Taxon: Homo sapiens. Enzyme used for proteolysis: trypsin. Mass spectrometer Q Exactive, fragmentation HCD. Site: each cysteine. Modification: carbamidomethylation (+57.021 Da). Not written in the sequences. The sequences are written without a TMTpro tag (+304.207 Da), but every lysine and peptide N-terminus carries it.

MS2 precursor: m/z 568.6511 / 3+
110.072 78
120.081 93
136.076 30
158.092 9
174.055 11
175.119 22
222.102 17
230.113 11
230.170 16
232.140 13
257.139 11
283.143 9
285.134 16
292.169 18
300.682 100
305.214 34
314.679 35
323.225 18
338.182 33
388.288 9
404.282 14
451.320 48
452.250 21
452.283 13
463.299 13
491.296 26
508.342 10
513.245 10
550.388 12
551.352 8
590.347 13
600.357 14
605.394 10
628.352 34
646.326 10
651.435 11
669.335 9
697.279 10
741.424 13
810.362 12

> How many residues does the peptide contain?
Residue count: 8.

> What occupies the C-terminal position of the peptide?
The residue is lysine (K).

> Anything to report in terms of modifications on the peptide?
Negative.

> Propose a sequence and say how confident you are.
1. WHFYDTVK - confident

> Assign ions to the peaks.
451.320,y1
550.388,y2
651.435,y3
491.296,b1
628.352,b2
314.679,b2^2
463.299,a1
600.357,a2
257.139,int. HF-CO
285.134,int. HF
110.072,Imm-H
120.081,Imm-F
136.076,Imm-Y
305.214,intact tag

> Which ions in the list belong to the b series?
b1 and b2.